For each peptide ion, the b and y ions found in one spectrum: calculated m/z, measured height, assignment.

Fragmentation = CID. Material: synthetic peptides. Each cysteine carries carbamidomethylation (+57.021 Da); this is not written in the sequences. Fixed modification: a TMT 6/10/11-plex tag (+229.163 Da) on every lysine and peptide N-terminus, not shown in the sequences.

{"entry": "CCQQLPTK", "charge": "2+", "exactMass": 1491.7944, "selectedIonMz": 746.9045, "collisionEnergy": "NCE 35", "x": [376.276,390.201,477.323,550.232,574.376,678.290,687.460,806.349,815.519,919.433,943.577,1016.485,1103.608,1117.533], "relInt": [20,10,4,6,100,12,23,45,7,71,5,2,11,10], "annotation": ["y1","b1","y2","b2","y3","b3","y4","b4","y5","b5","y6","b6","y7","b7"]}

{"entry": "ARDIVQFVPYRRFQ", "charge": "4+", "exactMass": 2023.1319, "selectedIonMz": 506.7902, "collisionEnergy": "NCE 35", "x": [229.158,286.671,294.145,301.207,343.213,392.748,414.224,433.735,447.247,450.246,456.777,457.308,483.269,525.638,530.311,556.804,572.335,577.672,579.845,606.347,620.833,626.695,670.367,685.419,726.909,784.488,912.546], "relInt": [8,47,3,6,8,17,3,75,6,8,64,47,11,3,100,25,6,25,44,8,72,14,33,17,50,8,6], "annotation": ["b2++","b3++","y2","b1","b4++","b5++","y9+++","y6++","y10+++","y3","b6++","b2","y7++","b11+++","b7++","y8++","b3","b12+++","b8++","y4","y9++","b13+++","y10++","b4","y11++","b5","b6"]}

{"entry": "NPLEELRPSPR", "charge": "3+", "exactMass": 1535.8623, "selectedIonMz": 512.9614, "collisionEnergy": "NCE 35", "x": [175.119,228.632,272.172,306.682,344.213,359.204,363.224,427.746,441.266,456.257,492.267,541.314,548.809,554.350,589.840,597.336,612.358,633.356,681.883,683.393,812.435,925.519], "relInt": [2,1,2,1,15,1,100,31,2,24,23,7,1,6,1,19,1,7,7,18,31,2], "annotation": ["y1","y4++","y2","y5++","b1","y3","y6++","y7++","b2","y4","y8++","b7++","y9++","b3","b8++","y10++","y5","b9++","b10++","b4","b5","b6"]}

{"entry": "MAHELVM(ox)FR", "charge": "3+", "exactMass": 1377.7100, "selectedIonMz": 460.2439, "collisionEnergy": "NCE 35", "x": [175.119,285.157,322.187,341.191,349.678,361.211,405.713,406.220,432.248,469.223,474.242,529.272,568.291,569.307,602.806,681.375,698.349,810.418,811.433], "relInt": [1,42,8,3,100,3,11,43,26,18,3,8,38,39,3,36,4,17,8], "annotation": ["y1","b3++","y2","y5++","b4++","b1","y6++","b5++","b2","y3","y7++","b7++","y4","b3","b8++","y5","b4","y6","b5"]}

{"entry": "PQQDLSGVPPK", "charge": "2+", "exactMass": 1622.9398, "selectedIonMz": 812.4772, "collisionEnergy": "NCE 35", "x": [376.276,455.282,473.328,570.381,583.340,669.450,698.367,726.471,898.483,926.587,955.505,1041.614,1054.573,1151.626,1169.673], "relInt": [45,4,11,87,4,3,40,4,8,13,27,3,100,2,1], "annotation": ["y1","b2","y2","y3","b3","y4","b4","y5","b6","y7","b7","y8","b8","b9","y9"]}

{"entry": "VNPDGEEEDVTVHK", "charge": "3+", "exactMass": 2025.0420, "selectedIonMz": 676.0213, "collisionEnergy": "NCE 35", "x": [257.171,306.705,329.239,357.229,376.276,406.763,443.282,464.277,513.335,528.798,593.319,612.403,655.361,657.841,686.351,712.383,713.451,792.391,812.519,825.894,841.425,849.413,927.546,970.468,1056.589,1099.510,1214.537,1313.606,1314.674,1414.654,1513.722], "relInt": [24,8,4,15,40,17,25,7,100,5,5,26,31,3,9,6,32,5,5,20,28,8,3,14,2,11,24,5,3,3,3], "annotation": ["y2++","y3++","b1","y4++","y1","y5++","b2","y6++","y2","y7++","y8++","y3","b4","y9++","y10++","b5","y4","y12++","y5","b13++","b6","y13++","y6","b7","y7","b8","b9","b10","y9","b11","b12"]}

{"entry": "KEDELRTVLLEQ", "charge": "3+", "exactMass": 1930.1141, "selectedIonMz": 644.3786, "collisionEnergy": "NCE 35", "x": [276.119,294.218,358.739,416.252,480.774,537.316,587.428,601.356,615.366,665.890,702.403,715.424,716.471,771.966,828.508,831.498,893.030,960.540,971.588,1100.631,1215.658], "relInt": [1,1,8,45,16,1,5,22,1,3,1,13,5,43,64,6,100,3,5,8,1], "annotation": ["y2","b1++","b2++","b3++","b4++","b5++","b1","y5","b6++","b7++","y6","b8++","b2","b9++","b10++","b3","b11++","b4","y8","y9","y10"]}

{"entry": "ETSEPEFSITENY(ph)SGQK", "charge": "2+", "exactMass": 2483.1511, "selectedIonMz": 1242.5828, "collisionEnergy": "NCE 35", "x": [359.213,376.276,460.260,504.334,547.292,561.356,648.388,674.821,676.335,773.388,856.393,891.417,902.430,904.919,969.440,1005.460,1012.956,1049.499,1063.480,1134.503,1136.531,1235.551,1249.615,1348.635,1350.663,1435.667,1479.705,1582.735,1593.748,1711.778,1808.831,1836.778,1923.810,1980.831], "relInt": [6,11,13,2,20,12,33,2,100,5,4,11,38,4,3,31,4,38,1,3,32,2,9,17,14,38,22,31,9,13,93,7,3,3], "annotation": ["b1","y1","b2","y2","b3","y3","y4","y9++","b4","b5","y12++","y5","b6","y13++","y14++","y6","y15++","b7","y16++","y7","b8","y8","b9","y9","b10","y10","b11","y11","b12","y12","y13","b13","b14","b15"]}

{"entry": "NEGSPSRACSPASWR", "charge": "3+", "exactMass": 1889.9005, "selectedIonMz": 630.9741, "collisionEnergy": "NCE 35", "x": [344.213,352.180,361.198,432.195,448.230,467.714,473.256,479.251,514.770,519.267,530.277,545.764,589.280,594.785,616.320,617.309,637.807,638.301,681.323,686.827,703.352,709.833,714.362,722.346,765.862,774.355,801.394,858.902,863.383,934.420,957.495,1028.532,1177.553], "relInt": [20,1,4,9,7,2,37,16,6,7,14,7,17,32,56,60,4,17,7,7,23,100,4,52,95,23,9,38,22,33,1,1,1], "annotation": ["b1","y6++","y2","y7++","y3","y8++","b2","b7++","b8++","y4","b3","y9++","y10++","b9++","y5","b4","y11++","b10++","y12++","b11++","y6","y13++","b5","b12++","b13++","y14++","b6","b14++","y7","y8","b7","b8","y10"]}

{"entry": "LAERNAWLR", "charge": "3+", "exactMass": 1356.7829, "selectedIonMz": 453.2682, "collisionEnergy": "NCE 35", "x": [175.119,237.645,288.203,330.185,343.254,350.221,407.243,408.235,414.291,442.761,472.757,474.282,508.275,535.801,543.334,545.319,592.343,659.362,884.515,1070.594], "relInt": [32,1,23,1,15,34,74,74,32,23,2,31,9,100,51,63,64,26,2,3], "annotation": ["y1","y3++","y2","y5++","b1","b4++","b5++","y6++","b2","b6++","y7++","y3","y8++","b7++","b3","y4","b8++","y5","b6","b7"]}

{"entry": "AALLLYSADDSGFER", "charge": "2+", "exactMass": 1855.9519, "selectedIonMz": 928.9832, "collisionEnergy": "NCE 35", "x": [301.207,372.244,485.328,508.251,595.283,598.413,710.310,711.497,825.337,874.560,896.374,961.592,983.406,1032.629,1146.470,1147.656,1259.554,1262.683,1349.715,1372.638,1406.736,1485.722,1553.805,1556.759,1682.848], "relInt": [12,29,51,3,100,67,66,81,12,36,15,14,35,4,57,64,42,54,3,27,2,13,2,12,7], "annotation": ["b1","b2","b3","y4","y5","b4","y6","b5","y7","b6","y8","b7","y9","b8","y10","b9","y11","b10","b11","y12","b12","y13","b13","y14","b14"]}

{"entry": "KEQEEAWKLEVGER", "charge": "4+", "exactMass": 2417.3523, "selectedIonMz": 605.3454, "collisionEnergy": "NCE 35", "x": [175.119,230.629,294.218,358.739,422.768,460.251,487.290,530.322,551.811,573.001,587.428,589.294,611.318,623.361,653.710,658.880,686.733,702.378,723.401,787.922,844.529,851.952,916.473], "relInt": [3,6,3,21,9,21,15,6,26,29,15,9,12,6,100,18,29,6,12,6,3,15,6], "annotation": ["y1","y4++","b1++","b2++","b3++","y4","b4++","y7++","b5++","b8+++","b1","y5","y13+++","y8++","b10+++","y9++","b11+++","y6","y10++","y11++","b3","y12++","y13++"]}

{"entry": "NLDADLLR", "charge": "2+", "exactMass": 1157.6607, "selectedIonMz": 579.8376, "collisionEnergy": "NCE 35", "x": [175.119,288.203,344.213,401.287,457.297,516.314,572.324,587.351,643.361,702.378,758.388,815.462,871.472,984.556], "relInt": [8,2,8,87,6,3,56,42,3,6,100,6,21,14], "annotation": ["y1","y2","b1","y3","b2","y4","b3","y5","b4","y6","b5","y7","b6","b7"]}

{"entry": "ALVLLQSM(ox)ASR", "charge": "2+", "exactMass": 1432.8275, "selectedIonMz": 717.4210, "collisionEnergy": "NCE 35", "x": [301.207,414.291,513.360,626.444,695.314,739.528,808.398,867.586,921.482,1020.551,1133.635], "relInt": [50,75,100,100,25,50,25,50,50,50,25], "annotation": ["b1","b2","b3","b4","y6","b5","y7","b6","y8","y9","y10"]}